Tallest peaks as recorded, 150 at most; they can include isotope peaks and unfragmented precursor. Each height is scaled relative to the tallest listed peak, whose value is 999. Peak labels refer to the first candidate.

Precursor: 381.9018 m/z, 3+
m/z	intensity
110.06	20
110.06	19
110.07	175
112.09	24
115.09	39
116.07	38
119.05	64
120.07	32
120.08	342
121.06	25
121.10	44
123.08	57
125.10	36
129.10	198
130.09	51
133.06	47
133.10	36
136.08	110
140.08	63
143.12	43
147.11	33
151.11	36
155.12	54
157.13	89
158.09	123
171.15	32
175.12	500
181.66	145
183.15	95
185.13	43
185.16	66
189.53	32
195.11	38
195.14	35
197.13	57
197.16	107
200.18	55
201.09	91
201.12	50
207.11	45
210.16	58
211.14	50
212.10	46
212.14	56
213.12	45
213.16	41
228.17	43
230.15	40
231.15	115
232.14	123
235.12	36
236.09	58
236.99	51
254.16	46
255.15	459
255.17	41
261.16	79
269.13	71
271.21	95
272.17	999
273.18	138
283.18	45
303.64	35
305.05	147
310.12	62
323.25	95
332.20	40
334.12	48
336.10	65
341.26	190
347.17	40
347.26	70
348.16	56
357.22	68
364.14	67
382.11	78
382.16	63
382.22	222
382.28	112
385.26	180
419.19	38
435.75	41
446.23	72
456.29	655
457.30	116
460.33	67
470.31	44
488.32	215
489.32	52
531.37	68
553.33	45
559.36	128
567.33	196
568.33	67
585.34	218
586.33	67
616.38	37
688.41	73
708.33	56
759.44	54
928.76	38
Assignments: 175.12 y1+ | 272.17 y2+ | 385.26 y3+ | 456.29 y4+ | 585.34 y5+ | 228.17 b2+ | 341.26 b3+ | 488.32 b4+ | 559.36 b5+ | 688.41 b6+ | 759.44 b7+ | 158.09 y1-NH3+ | 254.16 y2-H2O+ | 255.15 y2-NH3+ | 567.33 y5-H2O+ | 210.16 b2-H2O+ | 211.14 b2-NH3+ | 323.25 b3-H2O+ | 470.31 b4-H2O+ | 200.18 a2+ | 460.33 a4+ | 531.37 a5+ | 157.13 internal AI-CO | 185.13 internal AI | 185.16 internal VI-CO | 201.09 internal AE | 213.16 internal VI | 261.16 internal IF | 332.20 internal IFA | 419.19 internal FAEA | 112.09 imm R-NH3 | 120.08 imm F | 273.18 y2+ isotope | 457.30 y4+ isotope
Candidate: KVIFAEAIPR
How sure: 99%
PTMs: none
Formula: C54H90N14O13
Calculated monoisotopic mass: 1142.6812 Da
Bonds covered: 8 of 9
Taxon: Mycobacterium tuberculosis
Measured neutral mass: 1142.684 Da
Residues the ladder does not order: K1-V2

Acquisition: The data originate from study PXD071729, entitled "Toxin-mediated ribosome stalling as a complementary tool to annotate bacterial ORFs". The sample was taken from Mycobacterium tuberculosis H37Rv. The proteins were cleaved with trypsin. Instrument: Orbitrap Eclipse.